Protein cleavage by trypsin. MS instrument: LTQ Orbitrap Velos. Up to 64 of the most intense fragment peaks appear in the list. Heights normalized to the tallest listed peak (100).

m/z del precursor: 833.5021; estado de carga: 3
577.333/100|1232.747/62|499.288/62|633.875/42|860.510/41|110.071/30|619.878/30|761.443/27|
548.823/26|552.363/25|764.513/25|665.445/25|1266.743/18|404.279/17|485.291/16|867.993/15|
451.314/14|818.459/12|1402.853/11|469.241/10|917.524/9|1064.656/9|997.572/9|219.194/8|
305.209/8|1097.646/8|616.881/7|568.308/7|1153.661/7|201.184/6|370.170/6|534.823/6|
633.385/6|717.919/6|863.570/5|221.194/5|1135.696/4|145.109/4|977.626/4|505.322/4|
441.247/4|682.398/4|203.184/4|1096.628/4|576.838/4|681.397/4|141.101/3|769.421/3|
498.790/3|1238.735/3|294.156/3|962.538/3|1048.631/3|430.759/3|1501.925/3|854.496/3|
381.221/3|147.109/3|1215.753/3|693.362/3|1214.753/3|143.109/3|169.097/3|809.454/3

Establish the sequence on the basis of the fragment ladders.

The precursor ion (m/z 833.5021, charge 3+) has a neutral mass of 2497.484 Da.

y ladder from the C-terminus, baseline water + proton = 19.018:
y1 451.314: +432.296 = K(+304.21)
y2 552.363: +101.049 = T
y3 665.445: +113.082 = L/I
y4 764.513: +99.068 = V
y6 977.626: +213.113 = tentatively G + R, or N + V, order unknown
y7 1064.656: +87.030 = S
y8 1135.696: +71.040 = A
y9 1232.747: +97.051 = P
y11 1402.853: +170.106 = tentatively A + V, or G + L/I, order unknown
y12 1501.925: +99.072 = V
Difference between MH+ and the last y ion: 996.57 = a stretch of undetermined residues

b series from the N-terminal end, starting value H+ (1.007):
b1 404.279: +403.272 = V with the terminal +304.21
b2 505.322: +101.043 = T
b(n) 633.385: +128.063 = tentatively Q, or A + G, order unknown
b(n) 761.443: +128.058 = Q
b(n) 860.510: +99.067 = V
b(n) 997.572: +137.062 = H
b(n) 1096.628: +99.056 = V
b(n) 1153.661: +57.033 = G
b(n) 1266.743: +113.082 = L/I

Reading, N- to C-terminus: (itraq8)-VT[128.063]QVHVGLPAS[213.113]VLTK(itraq8) (unresolved stretches are given as masses). L = Leu or Ile.

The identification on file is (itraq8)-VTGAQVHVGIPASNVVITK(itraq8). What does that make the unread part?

The gap of 128.063 is GA, calculated 128.059.
The gap of 213.113 is NV, calculated 213.111.
The whole peptide comes to 2497.484 Da, against 2497.484 measured.

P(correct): 0.99
Assigned peaks:
- Imm-H, 110.071
- int(PA-CO), 141.101
- int(PA), 169.097
- int(HVG), 294.156
- whole tag, 305.209
- int(PASN), 370.170
- b1, 404.279
- y1, 451.314
- int(PASNV), 469.241
- b7^2+, 499.288
- b2, 505.322
- b8^2+, 548.823
- y2, 552.363
- int(PASNVV), 568.308
- b9^2+, 577.333
- y9^2+, 616.881
- b4, 633.385
- b10^2+, 633.875
- y3, 665.445
- b11^2+, 682.398
- b12^2+, 717.919
- b5, 761.443
- y4, 764.513
- b14-H2O^2+, 809.454
- b14^2+, 818.459
- b6, 860.510
- b15^2+, 867.993
- b16^2+, 917.524
- y6, 977.626
- b7, 997.572
- y7, 1064.656
- b8, 1096.628
- y8, 1135.696
- b9, 1153.661
- y9, 1232.747
- b10, 1266.743
- y11, 1402.853
- y12, 1501.925